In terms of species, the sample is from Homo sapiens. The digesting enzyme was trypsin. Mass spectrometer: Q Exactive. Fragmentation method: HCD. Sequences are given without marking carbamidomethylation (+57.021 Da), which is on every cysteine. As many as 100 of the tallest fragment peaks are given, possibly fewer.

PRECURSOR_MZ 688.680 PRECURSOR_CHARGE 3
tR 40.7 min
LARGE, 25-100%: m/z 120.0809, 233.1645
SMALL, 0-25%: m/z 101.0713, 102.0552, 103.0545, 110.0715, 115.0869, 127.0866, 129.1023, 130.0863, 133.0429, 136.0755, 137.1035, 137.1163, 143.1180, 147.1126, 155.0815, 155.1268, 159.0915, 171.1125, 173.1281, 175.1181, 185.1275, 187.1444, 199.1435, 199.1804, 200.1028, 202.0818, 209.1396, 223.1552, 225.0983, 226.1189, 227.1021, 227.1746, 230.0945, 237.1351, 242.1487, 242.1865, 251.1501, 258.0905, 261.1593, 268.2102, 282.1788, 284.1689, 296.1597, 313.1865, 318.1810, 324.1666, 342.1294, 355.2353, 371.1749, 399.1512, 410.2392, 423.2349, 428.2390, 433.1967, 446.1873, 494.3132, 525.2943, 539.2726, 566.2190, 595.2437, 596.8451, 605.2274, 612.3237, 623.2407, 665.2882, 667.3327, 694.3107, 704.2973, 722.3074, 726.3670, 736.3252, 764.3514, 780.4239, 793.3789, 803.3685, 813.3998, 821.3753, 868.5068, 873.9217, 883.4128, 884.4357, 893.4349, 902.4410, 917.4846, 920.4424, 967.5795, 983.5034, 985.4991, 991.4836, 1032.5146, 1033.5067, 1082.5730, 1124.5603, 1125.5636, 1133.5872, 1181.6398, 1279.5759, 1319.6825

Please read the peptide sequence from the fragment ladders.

Precursor: m/z 688.680; charge: 3+; neutral mass: 2063.018 Da.

Start at 19.018 (water plus a proton) and follow the y series from the C-terminus:
y1 155.1268: +136.1090 = K(+8.01)
y2 268.2102: +113.0834 = L/I
y3 428.2390: +160.0288 = C(+57.02)
y4 525.2943: +97.0553 = P
y5 612.3237: +87.0294 = S
y6 726.3670: +114.0433 = N
y7 813.3998: +87.0328 = S
y8 884.4357: +71.0359 = A
y9 983.5034: +99.0677 = V
y10 1082.5730: +99.0696 = V
y11 1181.6398: +99.0668 = V
The gap from the last y ion to the whole peptide (MH+) is 882.39, which corresponds to a gap (residues unknown)

b-ion ladder, read starting at the N-terminus, from a single proton (1.007):
b2 261.1593: +260.1520 = possibly F + L/I
b3 318.1810: +57.0217 = G

From b 318.1810, y 1181.6398 and the neutral mass: 565.21 = a gap (residues unknown)

Combined: {260.1520}G{565.21}VVVASNSPCLK[Label:13C(6)15N(2)]. These steps give only the mass of each gap. L = Leu or Ile.

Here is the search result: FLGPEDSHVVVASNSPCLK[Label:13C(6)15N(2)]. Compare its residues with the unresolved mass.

FL weighs 260.152, for the gap of 260.1520.
PEDSH weighs 565.213, for the gap of 565.21.
Peptide mass: 2063.024 Da (calculated).

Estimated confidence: high, 99%
Annotated peaks: 102.0552 (imm(E)); 110.0715 (imm(H)); 120.0809 (imm(F)); 127.0866 (internal GP-CO); 133.0429 (imm(C(cam))); 137.1163 (y1-H2O+); 143.1180 (internal LG-CO); 155.0815 (internal GP); 155.1268 (y1+); 171.1125 (internal LG); 199.1435 (internal VV); 202.0818 (internal SN); 209.1396 (internal HV-CO); 225.0983 (internal SH); 227.1021 (internal PE); 230.0945 (internal PC-CO); 233.1645 (a2+); 237.1351 (internal HV); 258.0905 (internal PC); 261.1593 (b2+); 268.2102 (y2+); 318.1810 (b3+); 324.1666 (internal SHV); 342.1294 (internal PED); 371.1749 (internal PCL); 399.1512 (internal GPED); 423.2349 (internal SHVV); 428.2390 (y3+); 433.1967 (b8-H2O++); 525.2943 (y4+); 566.2190 (internal PEDSH); 612.3237 (y5+); 665.2882 (internal PEDSHV); 726.3670 (y6+); 813.3998 (y7+); 873.9217 (y16++); 884.4357 (y8+); 893.4349 (y17-H2O++); 902.4410 (y17++); 983.5034 (y9+); 1032.5146 (precursor++); 1082.5730 (y10+); 1181.6398 (y11+)